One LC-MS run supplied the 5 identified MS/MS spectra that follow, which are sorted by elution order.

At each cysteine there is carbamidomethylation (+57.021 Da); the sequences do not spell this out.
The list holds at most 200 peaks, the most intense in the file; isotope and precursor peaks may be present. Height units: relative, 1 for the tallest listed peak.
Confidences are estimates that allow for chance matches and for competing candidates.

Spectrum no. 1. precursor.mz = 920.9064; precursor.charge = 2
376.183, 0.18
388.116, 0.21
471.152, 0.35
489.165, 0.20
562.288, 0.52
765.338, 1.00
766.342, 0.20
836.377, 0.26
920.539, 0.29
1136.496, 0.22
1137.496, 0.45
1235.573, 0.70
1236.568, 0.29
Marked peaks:
376.18: y4
388.12: b3-H2O
489.17: b4-H2O
765.34: y7
766.34: y7 13C
836.38: y8
1136.50: y10
1235.57: y11
1236.57: y11 13C
Candidate peptides:
#1 EEM[Oxidation]TVVWNAPEYDGGK, probability 90%
Modified residues: oxidation on M3; Explained intensity: 67%; Backbone bonds with an ion: 5 of 15

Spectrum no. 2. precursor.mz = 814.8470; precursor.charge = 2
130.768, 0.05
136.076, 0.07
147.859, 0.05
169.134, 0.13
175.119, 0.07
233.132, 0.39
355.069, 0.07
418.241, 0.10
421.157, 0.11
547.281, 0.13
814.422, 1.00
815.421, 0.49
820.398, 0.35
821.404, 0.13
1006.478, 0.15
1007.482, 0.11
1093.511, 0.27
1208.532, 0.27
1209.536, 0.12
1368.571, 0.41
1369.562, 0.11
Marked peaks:
175.12: y1
233.13: a2
418.24: y4
421.16: b3
547.28: y5
820.40: y7
821.40: y7 13C
1006.48: y8
1007.48: y8 13C
1093.51: y9
1208.53: y10
1209.54: y10 13C
1368.57: y11
Candidate peptides:
#1 M[Oxidation]LCDSWCIEAATR, probability 99%
Modified residues: oxidation on M1; Explained intensity: 57%; Backbone bonds with an ion: 8 of 12

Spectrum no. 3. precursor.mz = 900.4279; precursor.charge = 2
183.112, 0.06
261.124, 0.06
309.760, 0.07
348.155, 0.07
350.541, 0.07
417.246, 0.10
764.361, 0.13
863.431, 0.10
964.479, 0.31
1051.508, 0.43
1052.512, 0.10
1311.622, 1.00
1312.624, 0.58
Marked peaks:
183.11: b2-H2O
261.12: int PY
348.16: int PYS
417.25: y3
764.36: y6
863.43: y7
964.48: y8
1051.51: y9
1052.51: y9 13C
1311.62: y11
1312.62: y11 13C
Candidate peptides:
#1 ISSSNPYSTVTMDELR, probability 90%
Modified residues: none; Explained intensity: 96%; Backbone bonds with an ion: 6 of 15

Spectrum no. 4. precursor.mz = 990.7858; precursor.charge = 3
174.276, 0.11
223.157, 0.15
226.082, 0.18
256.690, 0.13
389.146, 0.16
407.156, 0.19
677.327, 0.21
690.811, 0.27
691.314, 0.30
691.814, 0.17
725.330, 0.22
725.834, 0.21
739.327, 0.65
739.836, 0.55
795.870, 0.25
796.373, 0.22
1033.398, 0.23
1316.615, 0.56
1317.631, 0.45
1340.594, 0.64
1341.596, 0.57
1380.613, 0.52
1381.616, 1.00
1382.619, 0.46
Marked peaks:
226.08: b2-H2O
389.15: b3-H2O
407.16: b3
677.33: y5
690.81: y12²⁺
691.31: y12²⁺ 13C
691.81: y12²⁺ 13C2
739.33: b12²⁺
739.84: b12²⁺ 13C
795.87: b13²⁺
796.37: b13²⁺ 13C
1033.40: b8
1316.62: y12-CH4SO
1340.59: b11
1341.60: b11 13C
1380.61: y12
Candidate peptides:
#1 ENYLSEHCPPLHIPGSM[Oxidation]SEVQELCK, probability 90%
Modified residues: oxidation on M17; Explained intensity: 67%; Backbone bonds with an ion: 6 of 24

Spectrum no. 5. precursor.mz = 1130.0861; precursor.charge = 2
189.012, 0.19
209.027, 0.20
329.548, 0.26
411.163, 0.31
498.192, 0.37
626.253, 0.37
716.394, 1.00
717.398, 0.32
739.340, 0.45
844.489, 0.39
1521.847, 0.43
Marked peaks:
411.16: b4
498.19: b5
626.25: b6
716.39: y7
717.40: y7 13C
739.34: b7
844.49: y8
Candidate peptides:
#1 [Gln->pyro-Glu]-QNANSQLSTLFVEKPQTGSVK, probability 90%
Modified residues: cyclisation to pyroglutamate on the N-terminus; Explained intensity: 75%; Backbone bonds with an ion: 6 of 20

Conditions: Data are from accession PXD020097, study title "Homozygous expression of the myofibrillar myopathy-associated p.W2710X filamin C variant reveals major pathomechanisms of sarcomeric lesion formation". The sample was prepared from Mus musculus. Laser microdissection of type I and II soleus fiber sarcoplasm; formic acid lysis, reduction/alkylation, tryptic digestion; ~200 ng peptides on UltiMate 3000 nano LC coupled to Q Exactive, label-free DDA; Mascot search, spectral counting. Recorded for this sample: material: soleus muscle fiber sarcoplasm, laser-microdissected; extract: tryptic digest. Cleavage enzyme: trypsin. The mass spectrometer used for acquisition was Q Exactive.